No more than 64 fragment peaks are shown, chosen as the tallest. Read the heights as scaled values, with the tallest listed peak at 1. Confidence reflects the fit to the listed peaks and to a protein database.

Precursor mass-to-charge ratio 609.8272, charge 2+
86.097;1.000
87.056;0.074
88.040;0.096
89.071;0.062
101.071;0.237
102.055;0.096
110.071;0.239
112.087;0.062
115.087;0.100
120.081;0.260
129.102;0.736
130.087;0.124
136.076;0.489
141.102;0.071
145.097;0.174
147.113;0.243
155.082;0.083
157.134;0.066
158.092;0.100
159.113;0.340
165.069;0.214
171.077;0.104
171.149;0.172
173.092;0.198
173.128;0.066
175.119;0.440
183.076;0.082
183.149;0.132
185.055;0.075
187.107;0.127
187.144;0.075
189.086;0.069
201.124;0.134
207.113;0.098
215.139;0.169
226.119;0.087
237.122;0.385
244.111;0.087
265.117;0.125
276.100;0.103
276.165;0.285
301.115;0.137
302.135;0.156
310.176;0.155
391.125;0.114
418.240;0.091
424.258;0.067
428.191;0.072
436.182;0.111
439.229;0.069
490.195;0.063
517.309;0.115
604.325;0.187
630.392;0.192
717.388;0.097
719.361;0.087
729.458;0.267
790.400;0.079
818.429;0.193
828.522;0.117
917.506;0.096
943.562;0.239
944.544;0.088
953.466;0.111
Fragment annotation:
175.119 → y1 +R
276.165 → y2 +T
418.240 → y4 +AA
517.309 → y5 +V
630.392 → y6 +I
729.458 → y7 +V
828.522 → y8 +V
943.562 → y9 +D
276.100 → b2 +M(ox)Q
391.125 → b3 +D
490.195 → b4 +V
158.092 → y1-NH3
86.097 → immonium L/I
88.040 → immonium D
101.071 → immonium Q
112.087 → immonium R-NH3
Sequence: M(ox)QDVVIVAATR [0.99]
PTMs: oxidation on M1
Formula: C51H91N15O17S
Monoisotopic mass: 1217.6438 Da
Share of listed intensity explained: 33%
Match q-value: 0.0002
Neutral mass: 1217.640 Da
Order not fixed by the main ion series: M1-Q2

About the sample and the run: Digestion was done with trypsin. The spectra come from Q Exactive, and fragmentation was by HCD.